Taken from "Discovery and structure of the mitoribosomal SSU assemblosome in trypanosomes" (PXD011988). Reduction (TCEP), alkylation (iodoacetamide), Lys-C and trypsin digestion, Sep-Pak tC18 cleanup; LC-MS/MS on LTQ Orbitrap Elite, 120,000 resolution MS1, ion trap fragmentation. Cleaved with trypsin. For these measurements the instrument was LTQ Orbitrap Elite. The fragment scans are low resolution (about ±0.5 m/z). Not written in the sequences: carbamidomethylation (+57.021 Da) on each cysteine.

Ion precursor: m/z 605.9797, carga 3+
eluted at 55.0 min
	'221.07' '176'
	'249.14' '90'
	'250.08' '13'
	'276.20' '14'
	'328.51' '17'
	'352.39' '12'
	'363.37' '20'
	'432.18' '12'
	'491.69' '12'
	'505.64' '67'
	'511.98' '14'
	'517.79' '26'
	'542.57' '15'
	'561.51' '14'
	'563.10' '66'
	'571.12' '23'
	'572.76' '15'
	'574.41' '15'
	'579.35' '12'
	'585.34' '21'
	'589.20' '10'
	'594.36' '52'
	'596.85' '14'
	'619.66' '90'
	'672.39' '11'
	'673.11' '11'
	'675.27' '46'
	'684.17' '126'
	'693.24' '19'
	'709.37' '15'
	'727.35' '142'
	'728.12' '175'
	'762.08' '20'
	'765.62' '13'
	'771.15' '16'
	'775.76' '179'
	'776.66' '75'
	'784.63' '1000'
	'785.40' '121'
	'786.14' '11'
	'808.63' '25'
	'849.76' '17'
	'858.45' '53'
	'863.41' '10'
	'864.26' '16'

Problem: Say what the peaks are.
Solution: 784.63 [y_13(2+)]; 775.76 [y_13-H2O(2+) or y_13-NH3(2+)]; 221.07 [a_2]; 727.35 [y_12(2+)]; 684.17 [y_11(2+)]; 249.14 [b_2]; 619.66 [y_10(2+)]; 505.64 [y_8(2+)]; 563.10 [y_9(2+)]; 762.08 [b_13-H2O(2+)]

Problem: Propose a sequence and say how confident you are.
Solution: TFNSEIDLLQHLETR
Est. probability: 99%

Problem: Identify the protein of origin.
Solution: REH2-associated factor 1 (H2F1, Q585P3), residues 234 to 248.

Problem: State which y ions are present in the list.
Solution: y8, y9, y10, y11, y12 and y13.